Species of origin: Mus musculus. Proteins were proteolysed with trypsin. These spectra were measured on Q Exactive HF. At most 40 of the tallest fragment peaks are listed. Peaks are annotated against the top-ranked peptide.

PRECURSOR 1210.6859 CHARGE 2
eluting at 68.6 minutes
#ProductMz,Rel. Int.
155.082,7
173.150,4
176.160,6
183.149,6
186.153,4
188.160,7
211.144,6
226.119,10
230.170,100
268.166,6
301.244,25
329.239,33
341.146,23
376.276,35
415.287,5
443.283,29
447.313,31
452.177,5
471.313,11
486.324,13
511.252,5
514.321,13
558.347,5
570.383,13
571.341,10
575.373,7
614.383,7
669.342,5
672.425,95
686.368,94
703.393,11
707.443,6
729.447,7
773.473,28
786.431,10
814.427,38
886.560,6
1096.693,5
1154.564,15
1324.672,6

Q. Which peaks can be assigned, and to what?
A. 155.082 -> int(PG), 183.149 -> int(PL-CO), 211.144 -> int(PL), 226.119 -> int(QP), 230.170 -> tag ion, 268.166 -> int(LGP), 301.244 -> a1, 329.239 -> b1, 341.146 -> int(DQP), 376.276 -> y1, 415.287 -> a2, 443.283 -> b2, 447.313 -> y2, 486.324 -> a3, 511.252 -> int(PGADLG), 514.321 -> b3, 558.347 -> y3-NH3, 571.341 -> b4, 575.373 -> y3, 669.342 -> b5-NH3, 672.425 -> y4, 686.368 -> b5, 773.473 -> y5, 786.431 -> a6, 814.427 -> b6, 886.560 -> y6, 1096.693 -> y8, 1154.564 -> b10, 1324.672 -> b12

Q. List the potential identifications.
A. [+229.1629]-VNAGDQPGADLGPLITPQAK[+229.1629]
Match confidence: 99%

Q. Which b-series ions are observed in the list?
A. b1, b2, b3, b4, b5, b6, b10 and b12.

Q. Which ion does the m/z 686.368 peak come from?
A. Ion b5 is the peak at m/z 686.368: the first 5 residues (VNAGD), charge 1+.

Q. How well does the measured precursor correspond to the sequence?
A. m/z calculated: 1210.6811. Resulting error: +4.0 ppm.